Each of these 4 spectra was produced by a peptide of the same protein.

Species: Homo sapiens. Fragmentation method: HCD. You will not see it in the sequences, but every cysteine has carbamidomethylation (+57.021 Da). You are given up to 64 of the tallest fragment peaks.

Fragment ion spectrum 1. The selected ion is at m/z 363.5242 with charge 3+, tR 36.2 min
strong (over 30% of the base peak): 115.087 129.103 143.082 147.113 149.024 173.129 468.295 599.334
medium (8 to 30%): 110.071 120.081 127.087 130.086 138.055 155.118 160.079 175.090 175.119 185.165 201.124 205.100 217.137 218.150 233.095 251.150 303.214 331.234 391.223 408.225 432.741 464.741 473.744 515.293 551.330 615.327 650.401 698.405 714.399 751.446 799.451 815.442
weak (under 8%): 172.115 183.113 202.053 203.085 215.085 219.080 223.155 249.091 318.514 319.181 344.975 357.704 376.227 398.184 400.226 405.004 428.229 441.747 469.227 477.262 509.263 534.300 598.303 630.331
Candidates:
- AAMTVM[+15.9949]HLAK, probability 95%
Peak assignments:
110.071	H immonium
115.087	a2
129.103	y1-H2O
130.086	y1-NH3
143.082	b2
147.113	y1
175.090	internal-AM-CO
201.124	y2-NH3
203.085	internal-AM
205.100	internal-MT-CO
215.085	internal-MT-H2O
218.150	y2
223.155	internal-HL-CO
233.095	internal-MT
251.150	internal-HL
331.234	y3
357.704	y6^2+
376.227	y7-CH4SO^2+
398.184	internal-M[+15.9949]HL
408.225	y7^2+
441.747	y8-CH4SO^2+
464.741	y8-H2O^2+
468.295	y4
469.227	internal-M[+15.9949]HLA
473.744	y8^2+
477.262	y9-CH4SO^2+
509.263	y9^2+
551.330	y5-CH4SO
598.303	y5-NH3
615.327	y5
650.401	y6-CH4SO
714.399	y6
751.446	y7-CH4SO
815.442	y7

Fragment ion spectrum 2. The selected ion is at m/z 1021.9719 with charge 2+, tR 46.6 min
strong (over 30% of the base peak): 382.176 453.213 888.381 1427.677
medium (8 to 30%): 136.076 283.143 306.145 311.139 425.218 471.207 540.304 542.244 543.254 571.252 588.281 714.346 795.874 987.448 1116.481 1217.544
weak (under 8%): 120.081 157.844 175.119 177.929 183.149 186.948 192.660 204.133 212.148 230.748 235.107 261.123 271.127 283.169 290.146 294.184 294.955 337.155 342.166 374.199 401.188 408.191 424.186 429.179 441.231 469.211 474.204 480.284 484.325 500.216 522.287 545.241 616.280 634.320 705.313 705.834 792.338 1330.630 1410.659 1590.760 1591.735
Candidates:
- FYAAYPLTEVPNGSNEDR, probability 99%
Peak assignments:
120.081	F immonium
136.076	Y immonium
175.119	y1
235.107	internal-YA
261.123	internal-YP
283.143	a2
290.146	y2
306.145	internal-YAA
311.139	b2
382.176	b3
425.218	a4
441.231	internal-PLTE
453.213	b4
469.211	internal-YAAY
540.304	internal-PLTEV
588.281	a5
616.280	b5
705.834	y13-NH3^2+
714.346	y13^2+
795.874	y14^2+
888.381	y8
987.448	y9
1116.481	y10
1217.544	y11
1330.630	y12
1410.659	y13-NH3
1427.677	y13

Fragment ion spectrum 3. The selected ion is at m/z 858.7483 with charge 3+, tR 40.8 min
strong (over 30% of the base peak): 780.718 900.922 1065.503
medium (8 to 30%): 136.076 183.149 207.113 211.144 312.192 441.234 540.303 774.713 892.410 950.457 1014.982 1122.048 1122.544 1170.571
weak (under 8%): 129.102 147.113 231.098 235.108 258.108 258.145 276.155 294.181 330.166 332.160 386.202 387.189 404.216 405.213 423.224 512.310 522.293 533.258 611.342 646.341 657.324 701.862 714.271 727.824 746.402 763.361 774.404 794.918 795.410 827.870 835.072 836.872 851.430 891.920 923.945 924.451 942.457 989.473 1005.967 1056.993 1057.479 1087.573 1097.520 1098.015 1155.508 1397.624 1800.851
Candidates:
- AYPLTEVPNGSNEDRGEVLEQEK, probability 99%
Peak assignments:
129.102	y1-H2O
136.076	Y immonium
147.113	y1
183.149	internal-PL-CO
207.113	a2
211.144	internal-PL
231.098	internal-TE
235.108	b2
258.108	internal-EQ
258.145	y2-H2O
276.155	y2
294.181	internal-PLT-H2O
312.192	internal-PLT
330.166	internal-TEV
332.160	b3
386.202	y3-H2O
387.189	y3-NH3
404.216	y3
441.234	internal-PLTE
533.258	y4
540.303	internal-PLTEV
646.341	y5
657.324	b6-H2O
774.404	b7
780.718	y21^3+
835.072	y22^3+
891.920	y16-H2O^2+
892.410	y16-NH3^2+
900.922	y16^2+
950.457	y17^2+
1005.967	y18-H2O^2+
1014.982	y18^2+
1056.993	y19-NH3^2+
1065.503	y19^2+
1087.573	y9
1122.048	y20^2+
1122.544	y20^2+ M+1
1170.571	y21^2+
1800.851	y16

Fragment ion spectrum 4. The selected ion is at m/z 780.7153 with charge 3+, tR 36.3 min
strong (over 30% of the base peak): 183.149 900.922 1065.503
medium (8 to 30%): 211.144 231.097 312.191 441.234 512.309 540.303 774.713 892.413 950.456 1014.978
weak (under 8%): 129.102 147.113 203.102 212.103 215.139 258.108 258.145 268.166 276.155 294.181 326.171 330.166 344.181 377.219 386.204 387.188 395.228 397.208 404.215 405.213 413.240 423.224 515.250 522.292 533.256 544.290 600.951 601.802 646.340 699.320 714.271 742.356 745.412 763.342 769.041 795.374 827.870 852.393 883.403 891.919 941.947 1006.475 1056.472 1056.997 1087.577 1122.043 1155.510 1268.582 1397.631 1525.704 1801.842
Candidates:
- PLTEVPNGSNEDRGEVLEQEK, probability 99%
Peak assignments:
129.102	y1-H2O
147.113	y1
183.149	a2
203.102	internal-TE-CO
211.144	b2
212.103	internal-PN
215.139	internal-LT
231.097	internal-TE
258.108	internal-EQ
258.145	y2-H2O
276.155	y2
294.181	b3-H2O
312.191	b3
326.171	internal-EVP
330.166	internal-TEV
344.181	internal-LTE
386.204	y3-H2O
387.188	y3-NH3
404.215	y3
413.240	a4
423.224	b4-H2O
441.234	b4
512.309	a5
515.250	y4-H2O
522.292	b5-H2O
533.256	y4
540.303	b5
544.290	y9^2+
601.802	y10^2+
646.340	y5
745.412	y6
774.713	p-H2O^3+
795.374	y14^2+
852.393	y15^2+
891.919	y16-H2O^2+
892.413	y16-NH3^2+
900.922	y16^2+
941.947	y17-NH3^2+
950.456	y17^2+
1014.978	y18^2+
1056.997	y19-NH3^2+
1065.503	y19^2+
1087.577	y9
1122.043	y20^2+

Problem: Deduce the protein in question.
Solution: Polycomb group RING finger protein 2 (PCGF2, P35227).

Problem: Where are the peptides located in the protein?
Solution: FYAAYPLTEVPNGSNEDR (97-114), AYPLTEVPNGSNEDRGEVLEQEK (100-122), PLTEVPNGSNEDRGEVLEQEK (102-122), AAMTVMHLAK (170-179).

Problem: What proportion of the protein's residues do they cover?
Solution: They cover 10% of the protein, 36 of its 344 residues.